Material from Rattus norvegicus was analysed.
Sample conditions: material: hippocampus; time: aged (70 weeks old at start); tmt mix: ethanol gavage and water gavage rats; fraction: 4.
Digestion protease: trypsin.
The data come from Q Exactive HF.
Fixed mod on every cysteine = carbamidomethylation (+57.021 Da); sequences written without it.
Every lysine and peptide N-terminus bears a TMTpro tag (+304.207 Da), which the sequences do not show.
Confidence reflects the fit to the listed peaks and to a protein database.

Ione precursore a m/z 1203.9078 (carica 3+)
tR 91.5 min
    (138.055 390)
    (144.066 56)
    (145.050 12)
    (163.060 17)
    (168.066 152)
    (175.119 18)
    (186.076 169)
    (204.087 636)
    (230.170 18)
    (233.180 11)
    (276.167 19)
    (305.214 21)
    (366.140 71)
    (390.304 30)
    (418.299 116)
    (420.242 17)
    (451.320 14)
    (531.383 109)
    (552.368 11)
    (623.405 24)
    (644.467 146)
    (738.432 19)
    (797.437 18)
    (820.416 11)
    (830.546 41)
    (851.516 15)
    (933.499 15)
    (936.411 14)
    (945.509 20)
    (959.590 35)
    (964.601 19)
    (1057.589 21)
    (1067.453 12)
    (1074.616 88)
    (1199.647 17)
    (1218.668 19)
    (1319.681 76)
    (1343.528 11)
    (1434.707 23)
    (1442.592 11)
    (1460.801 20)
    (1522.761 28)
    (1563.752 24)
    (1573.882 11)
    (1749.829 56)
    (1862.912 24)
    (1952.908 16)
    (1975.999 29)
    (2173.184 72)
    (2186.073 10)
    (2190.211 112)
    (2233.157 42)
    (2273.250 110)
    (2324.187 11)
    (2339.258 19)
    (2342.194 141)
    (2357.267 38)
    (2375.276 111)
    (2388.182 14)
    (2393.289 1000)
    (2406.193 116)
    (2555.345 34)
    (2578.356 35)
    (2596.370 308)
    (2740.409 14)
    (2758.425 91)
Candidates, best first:
  ILIWEDGSLEINN(+1419.50)ITR: 90%
Formula: C146[13C]7H250N26[15N]2O70 | Mass error: -0.6 ppm | Intensity explained: 73% | Backbone bonds with an ion: 11 of 15 | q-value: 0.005 | From protein: Contactin-1 (Cntn1, Q63198)
Peak assignments: 2393.29 (Y1), 204.09 (HexNAc oxonium), 138.06 (HexNAc fragment oxonium), 2596.37 (Y2), 186.08 (HexNAc-H2O oxonium), 168.07 (HexNAc-2H2O oxonium), 644.47 (b3), 418.30 (b1), 2190.21 (Y0), 531.38 (b2), 2758.43 (Y3), 1074.62 (b6), 366.14 (HexHexNAc oxonium), 144.07 (HexNAc fragment oxonium), 830.55 (b4), 959.59 (b5), 390.30 (a1), 305.21 (intact tag), 1460.80 (b10), 276.17 (y2), 1218.67 (b8), 175.12 (y1), 1573.88 (b11)